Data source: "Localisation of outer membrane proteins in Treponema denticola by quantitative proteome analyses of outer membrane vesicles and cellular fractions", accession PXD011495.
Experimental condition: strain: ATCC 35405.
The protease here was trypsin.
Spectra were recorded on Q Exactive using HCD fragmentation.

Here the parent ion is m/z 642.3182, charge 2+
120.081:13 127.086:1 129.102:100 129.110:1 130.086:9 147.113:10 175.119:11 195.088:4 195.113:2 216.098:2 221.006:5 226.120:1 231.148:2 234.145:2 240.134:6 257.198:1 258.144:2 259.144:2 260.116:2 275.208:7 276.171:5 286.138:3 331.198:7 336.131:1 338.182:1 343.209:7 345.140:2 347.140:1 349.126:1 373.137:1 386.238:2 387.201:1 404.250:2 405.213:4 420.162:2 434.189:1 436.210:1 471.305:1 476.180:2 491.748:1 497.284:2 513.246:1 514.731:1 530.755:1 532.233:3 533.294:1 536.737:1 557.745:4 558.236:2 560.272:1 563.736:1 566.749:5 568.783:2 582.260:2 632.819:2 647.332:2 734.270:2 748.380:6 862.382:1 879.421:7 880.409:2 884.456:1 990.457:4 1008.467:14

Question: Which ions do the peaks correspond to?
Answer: y1 (147.113), y2 (275.208), y3 (404.250), y4 (533.294), y5 (647.332), y6 (748.380), y7 (879.421), y8 (1008.467), y9++ (568.783), b2 (276.171), b3 (405.213), y1-H2O (129.102), y1-NH3 (130.086), y2-H2O (257.198), y3-H2O (386.238), y8-H2O (990.457), y9-NH3++ (560.272), b2-NH3 (259.144), b3-H2O (387.201), b7-H2O (862.382), int(TNE) (345.140), int(MTN) (347.140), int(NEE) (373.137), int(EMTN) (476.180), imm F (120.081)

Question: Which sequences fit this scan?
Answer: FKEMTNEEKK (firm, 99%)

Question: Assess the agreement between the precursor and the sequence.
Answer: By calculation the m/z is 642.3186, which means an error of -0.7 ppm.

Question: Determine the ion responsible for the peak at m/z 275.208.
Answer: mz=275.208; ion=y2; description=the last 2 residues (KK), charge 1+

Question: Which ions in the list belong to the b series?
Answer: b2 and b3.